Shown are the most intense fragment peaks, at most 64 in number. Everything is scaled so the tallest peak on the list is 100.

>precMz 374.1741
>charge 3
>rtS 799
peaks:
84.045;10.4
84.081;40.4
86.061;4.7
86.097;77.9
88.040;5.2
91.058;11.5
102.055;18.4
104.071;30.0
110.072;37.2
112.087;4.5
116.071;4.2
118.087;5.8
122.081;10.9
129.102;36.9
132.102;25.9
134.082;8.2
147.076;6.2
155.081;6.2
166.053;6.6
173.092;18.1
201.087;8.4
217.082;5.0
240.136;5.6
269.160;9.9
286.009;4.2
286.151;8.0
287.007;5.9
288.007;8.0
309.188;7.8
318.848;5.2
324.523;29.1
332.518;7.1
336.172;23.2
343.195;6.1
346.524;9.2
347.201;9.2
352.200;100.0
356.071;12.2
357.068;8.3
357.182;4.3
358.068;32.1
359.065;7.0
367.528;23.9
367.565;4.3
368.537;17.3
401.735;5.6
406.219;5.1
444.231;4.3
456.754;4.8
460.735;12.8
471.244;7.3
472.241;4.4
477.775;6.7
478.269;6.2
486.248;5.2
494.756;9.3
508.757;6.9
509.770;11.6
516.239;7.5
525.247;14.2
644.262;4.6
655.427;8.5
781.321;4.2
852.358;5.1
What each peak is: 132.102 -> y1 | 269.160 -> y2 | 406.219 -> y3 | 525.247 -> y8++ | 201.087 -> b2 | 357.182 -> b3 | 852.358 -> b7 | 516.239 -> y8-H2O++ | 173.092 -> a2 | 84.045 -> E-H2O immonium | 86.097 -> L/I immonium | 88.040 -> D immonium | 102.055 -> E immonium | 110.072 -> H immonium | 112.087 -> R-NH3 immonium
Sequences that fit:
- AERNEDHHL [probable, 90%]
PTMs: none
Elemental formula: C45H69N17O17
Monoisotopic mass: 1119.5057 Da
Share of listed intensity explained: 29%
Bonds covered: 6 of 8
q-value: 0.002
From protein: Centriolin (CNTRL, Q7Z7A1)
Organism: Homo sapiens
Precursor neutral mass: 1119.500 Da
Residues the ladder does not order: N4-D6

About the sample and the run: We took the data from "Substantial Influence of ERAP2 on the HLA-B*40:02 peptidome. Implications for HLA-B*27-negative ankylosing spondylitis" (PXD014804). Species of origin: Homo sapiens. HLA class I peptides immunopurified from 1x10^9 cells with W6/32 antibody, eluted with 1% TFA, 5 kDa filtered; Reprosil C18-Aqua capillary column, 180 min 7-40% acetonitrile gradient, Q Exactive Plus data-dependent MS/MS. Recorded for this sample: strain: HMy2.C1R transfected with HLA-B*40:02; material: B lymphoblastoid cells; extract: HLA class I-bound peptides (W6/32 immunoaffinity, acid elution). Measurement was carried out with no protease digestion. The fragmentation method was HCD.